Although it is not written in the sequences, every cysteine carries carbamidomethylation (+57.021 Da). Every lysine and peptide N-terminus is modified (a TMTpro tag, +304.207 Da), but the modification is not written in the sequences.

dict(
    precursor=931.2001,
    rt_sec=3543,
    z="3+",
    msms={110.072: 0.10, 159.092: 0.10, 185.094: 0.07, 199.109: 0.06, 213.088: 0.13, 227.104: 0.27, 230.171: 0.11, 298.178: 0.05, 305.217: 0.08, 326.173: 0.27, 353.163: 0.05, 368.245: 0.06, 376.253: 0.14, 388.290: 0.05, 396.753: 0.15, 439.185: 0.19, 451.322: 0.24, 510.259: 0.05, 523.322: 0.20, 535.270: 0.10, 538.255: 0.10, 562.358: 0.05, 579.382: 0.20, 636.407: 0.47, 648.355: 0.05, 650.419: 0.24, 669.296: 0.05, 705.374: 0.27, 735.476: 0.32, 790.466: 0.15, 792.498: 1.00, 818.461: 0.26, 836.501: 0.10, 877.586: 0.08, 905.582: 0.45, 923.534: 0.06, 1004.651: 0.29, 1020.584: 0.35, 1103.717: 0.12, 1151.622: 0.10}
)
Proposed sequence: AFLVGIVVPDPEVMPSWAQK [99%]
Elemental formula: C119[13C]14H209N25[15N]4O33S; Calculated monoisotopic mass: 2790.5639 Da; Mass error: +5.2 ppm; Share of listed intensity explained: 80%; Bonds covered: 15 of 19; Observed mass: 2790.578 Da; Order not shown by the fragments: P9-V13
Ions assigned: [(159.092, "imm W"), (185.094, "int. PS"), (199.109, "int. PE-CO"), (213.088, "int. PD"), (227.104, "int. PE"), (305.217, "tag ion"), (326.173, "int. PEV"), (376.253, "b1"), (439.185, "int. PDPE"), (451.322, "y1"), (523.322, "b2"), (538.255, "int. PDPEV"), (562.358, "y2-NH3"), (579.382, "y2"), (636.407, "b3"), (650.419, "y3"), (669.296, "int. PDPEVM"), (735.476, "b4"), (792.498, "b5"), (836.501, "y4"), (877.586, "a6"), (905.582, "b6"), (923.534, "y5"), (1004.651, "b7"), (1020.584, "y6"), (1103.717, "b8"), (1151.622, "y7")]

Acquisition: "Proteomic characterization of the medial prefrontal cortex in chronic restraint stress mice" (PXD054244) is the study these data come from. The origin of the sample is Mus musculus. Recorded for this sample: material: medial prefrontal cortex. Protease for the digest: trypsin. Which instrument? Orbitrap Fusion Lumos.